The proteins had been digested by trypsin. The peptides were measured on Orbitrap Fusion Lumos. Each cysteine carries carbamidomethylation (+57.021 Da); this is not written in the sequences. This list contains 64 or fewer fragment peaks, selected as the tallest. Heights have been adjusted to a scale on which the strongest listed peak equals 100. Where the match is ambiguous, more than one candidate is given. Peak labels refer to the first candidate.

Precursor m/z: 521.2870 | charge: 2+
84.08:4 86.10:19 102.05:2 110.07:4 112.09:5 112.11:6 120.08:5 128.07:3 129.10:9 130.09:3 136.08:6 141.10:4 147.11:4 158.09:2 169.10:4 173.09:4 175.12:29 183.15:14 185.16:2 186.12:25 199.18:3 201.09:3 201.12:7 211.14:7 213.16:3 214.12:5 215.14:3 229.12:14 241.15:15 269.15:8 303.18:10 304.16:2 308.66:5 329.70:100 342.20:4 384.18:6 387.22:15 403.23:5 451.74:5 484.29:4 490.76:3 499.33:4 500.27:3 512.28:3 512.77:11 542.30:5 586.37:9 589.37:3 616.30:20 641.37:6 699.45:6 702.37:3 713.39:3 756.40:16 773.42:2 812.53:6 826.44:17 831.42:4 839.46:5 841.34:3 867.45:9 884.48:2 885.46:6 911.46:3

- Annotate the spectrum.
  - y1+, 175.12
- y2+, 304.16
- y3+, 403.23
- y5++, 329.70
- y6+, 773.42
- y6++, 387.22
- y7++, 451.74
- b2+, 269.15
- b3+, 384.18
- b7+, 867.45
- y1-NH3+, 158.09
- y4-NH3+, 542.30
- y5-NH3+, 641.37
- y6-NH3+, 756.40
- a1+, 112.11
- a2+, 241.15
- a7+, 839.46
- precursor-H2O++, 512.28
- precursor-NH3++, 512.77
- int VE-CO, 201.12
- int VE, 229.12
- int VRVE, 484.29
- L/I immonium, 86.10
- E immonium, 102.05
- R-NH3 immonium, 112.09

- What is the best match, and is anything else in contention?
  (+26)-LEDVRVER
Confidence: fairly confident
Not ruled out: none